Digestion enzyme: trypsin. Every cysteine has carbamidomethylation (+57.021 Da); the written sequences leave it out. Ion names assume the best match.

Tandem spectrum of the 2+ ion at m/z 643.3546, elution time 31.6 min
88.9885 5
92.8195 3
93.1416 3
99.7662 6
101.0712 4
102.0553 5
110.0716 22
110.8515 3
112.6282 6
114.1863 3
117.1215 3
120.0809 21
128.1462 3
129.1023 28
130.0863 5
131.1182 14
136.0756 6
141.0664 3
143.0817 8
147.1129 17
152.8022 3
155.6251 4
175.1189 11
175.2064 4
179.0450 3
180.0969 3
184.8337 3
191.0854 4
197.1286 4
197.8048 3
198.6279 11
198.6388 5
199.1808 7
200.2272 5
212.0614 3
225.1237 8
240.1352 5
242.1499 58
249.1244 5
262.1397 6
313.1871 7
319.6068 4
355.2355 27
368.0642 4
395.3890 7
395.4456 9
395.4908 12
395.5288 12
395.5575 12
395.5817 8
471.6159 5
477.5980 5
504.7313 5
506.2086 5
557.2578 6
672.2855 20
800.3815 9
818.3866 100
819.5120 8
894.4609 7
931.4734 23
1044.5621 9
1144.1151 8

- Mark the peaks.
  101.07,imm(Q)
102.06,imm(E)
129.10,y1-18
130.09,y1-17
147.11,y1
225.12,b2-17
242.15,b2
262.14,y2
313.19,internal PSK
355.24,b3
506.21,y4
557.26,internal PSKED
672.29,internal PSKEDD
800.38,y7-18
818.39,y7
931.47,y8
1044.56,y9

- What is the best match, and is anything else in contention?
  IQIIPSKEDDK - 99%

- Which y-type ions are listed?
  y1, y2, y4, y7, y8 and y9.

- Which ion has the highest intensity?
  Peak m/z 818.3866 -> y7: the last 7 residues (PSKEDDK), charge 1+.

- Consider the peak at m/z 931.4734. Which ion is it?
  Ion y8 is the peak at m/z 931.4734: the last 8 residues (IPSKEDDK), charge 1+.

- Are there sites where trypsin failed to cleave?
  The enzyme failed to cut after K7, giving a count of 1.